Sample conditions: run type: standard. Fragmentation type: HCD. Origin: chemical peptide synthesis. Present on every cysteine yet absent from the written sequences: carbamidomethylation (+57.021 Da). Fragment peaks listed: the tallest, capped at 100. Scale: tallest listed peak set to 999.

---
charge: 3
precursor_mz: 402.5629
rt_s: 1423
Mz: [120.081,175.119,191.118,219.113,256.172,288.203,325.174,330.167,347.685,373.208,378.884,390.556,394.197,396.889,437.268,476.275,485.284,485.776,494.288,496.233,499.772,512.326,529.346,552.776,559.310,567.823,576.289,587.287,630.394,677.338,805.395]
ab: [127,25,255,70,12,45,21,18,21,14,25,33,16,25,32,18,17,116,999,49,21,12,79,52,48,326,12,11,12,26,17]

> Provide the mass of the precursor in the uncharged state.
1204.667 Da, the result of (m/z minus 1.00728) times 3.

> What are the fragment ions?
y1 +R = 175.12, y2 +I = 288.20, y4 +QL = 529.35, y5 +T = 630.39, y7^2 +RS = 437.27, y8^2 +N = 494.29, y9^2 +F = 567.82, y9^3 = 378.88, b2 +AF = 219.11, b5 +NRS = 576.29, b6 +T = 677.34, b7 +Q = 805.40, y8-H2O^2 = 485.28, y8-NH3^2 = 485.78, y9-NH3^2 = 559.31, b6-H2O^2 = 330.17, b7-H2O^2 = 394.20, a2 = 191.12, parent-NH3^3 = 396.89, immonium F = 120.08

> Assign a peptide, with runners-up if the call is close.
1. AFNRSTQLIR (99%)